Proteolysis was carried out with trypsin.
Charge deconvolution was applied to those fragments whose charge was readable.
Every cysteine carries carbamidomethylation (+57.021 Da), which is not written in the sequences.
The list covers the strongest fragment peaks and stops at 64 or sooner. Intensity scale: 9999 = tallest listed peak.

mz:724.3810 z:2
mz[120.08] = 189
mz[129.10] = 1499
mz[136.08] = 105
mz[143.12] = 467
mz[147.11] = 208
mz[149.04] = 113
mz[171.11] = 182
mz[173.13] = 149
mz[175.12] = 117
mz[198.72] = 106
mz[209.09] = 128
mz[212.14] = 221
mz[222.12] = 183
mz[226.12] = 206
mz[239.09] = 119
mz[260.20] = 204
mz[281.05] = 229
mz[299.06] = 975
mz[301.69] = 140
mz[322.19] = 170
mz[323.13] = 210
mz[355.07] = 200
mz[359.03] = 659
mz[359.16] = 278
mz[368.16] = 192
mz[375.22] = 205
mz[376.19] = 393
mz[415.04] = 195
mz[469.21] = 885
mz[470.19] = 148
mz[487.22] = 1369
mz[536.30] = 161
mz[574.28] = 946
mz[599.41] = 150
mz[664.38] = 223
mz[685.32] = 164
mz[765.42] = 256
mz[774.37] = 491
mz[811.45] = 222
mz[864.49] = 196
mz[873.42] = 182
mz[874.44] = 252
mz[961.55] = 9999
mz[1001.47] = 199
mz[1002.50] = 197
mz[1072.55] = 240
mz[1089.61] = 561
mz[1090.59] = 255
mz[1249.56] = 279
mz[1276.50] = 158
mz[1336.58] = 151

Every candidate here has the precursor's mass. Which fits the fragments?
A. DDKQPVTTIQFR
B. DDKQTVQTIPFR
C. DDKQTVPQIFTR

Choose A, DDKQPVTTIQFR.

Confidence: 0.99
Peak labels:
961.55,y8
487.22,b4
469.21,b4-18
1089.61,y9
359.16,b3
765.42,y6
664.38,y5
226.12,QP internal
864.49,y7
120.08,immonium F
322.19,y2
536.30,y9-18(2+)
470.19,b4-17
175.12,y1